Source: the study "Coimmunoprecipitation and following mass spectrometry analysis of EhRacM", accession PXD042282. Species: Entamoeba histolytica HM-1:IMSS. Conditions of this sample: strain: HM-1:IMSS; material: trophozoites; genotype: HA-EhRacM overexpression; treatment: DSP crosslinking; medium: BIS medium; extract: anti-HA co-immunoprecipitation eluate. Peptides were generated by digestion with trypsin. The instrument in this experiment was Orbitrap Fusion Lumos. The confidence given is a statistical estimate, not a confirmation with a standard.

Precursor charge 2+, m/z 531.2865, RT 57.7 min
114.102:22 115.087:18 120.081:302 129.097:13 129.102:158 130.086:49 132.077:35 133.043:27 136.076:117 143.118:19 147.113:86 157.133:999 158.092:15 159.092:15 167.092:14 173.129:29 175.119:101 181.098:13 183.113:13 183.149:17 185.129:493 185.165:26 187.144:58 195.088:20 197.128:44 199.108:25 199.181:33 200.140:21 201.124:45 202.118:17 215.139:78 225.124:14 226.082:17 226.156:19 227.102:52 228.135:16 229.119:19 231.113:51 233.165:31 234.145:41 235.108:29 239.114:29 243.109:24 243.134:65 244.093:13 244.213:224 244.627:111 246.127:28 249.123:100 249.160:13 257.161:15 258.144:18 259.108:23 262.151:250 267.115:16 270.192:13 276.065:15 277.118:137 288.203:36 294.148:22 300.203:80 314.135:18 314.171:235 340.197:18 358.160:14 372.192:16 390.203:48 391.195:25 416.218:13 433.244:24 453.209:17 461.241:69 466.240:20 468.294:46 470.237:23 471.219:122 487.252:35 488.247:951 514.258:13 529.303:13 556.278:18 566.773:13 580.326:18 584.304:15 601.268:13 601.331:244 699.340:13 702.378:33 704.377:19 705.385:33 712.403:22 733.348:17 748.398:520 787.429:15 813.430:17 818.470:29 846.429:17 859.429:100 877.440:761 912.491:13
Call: AIEFIPESR
Certainty: firm, 99%
Mods: none | Calculated mass: 1060.5553 Da | Precursor mass error: +3.0 ppm | Share of listed intensity explained: 74% | Cleavages seen: 7 of 8 | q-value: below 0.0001 | Protein: Pumilio family RNA-binding protein (EHI_026330, C4M5U9) | Position in protein: 266-274 | Organism: Entamoeba histolytica | Precursor neutral mass: 1060.558 Da | Residues the ladder does not order: A1-I2
Interpreted peaks:
Imm-F 120.081
a2 157.133
y1-NH3 158.092
y1 175.119
b2 185.129
int PE-CO 199.108
int IE-CO 215.139
int IE-H2O 225.124
int PE 227.102
int IE 243.134
y4^2+ 244.627
int EF-CO 249.123
int EF-H2O 259.108
y2 262.151
int EF 277.118
int PES 314.135
b3 314.171
int IEF-H2O 372.192
int IEF 390.203
y3 391.195
a4 433.244
b4 461.241
y4-H2O 470.237
y4-NH3 471.219
y8-NH3^2+ 487.252
y4 488.247
y5-NH3 584.304
y5 601.331
y6 748.398
y7-H2O 859.429
y7 877.440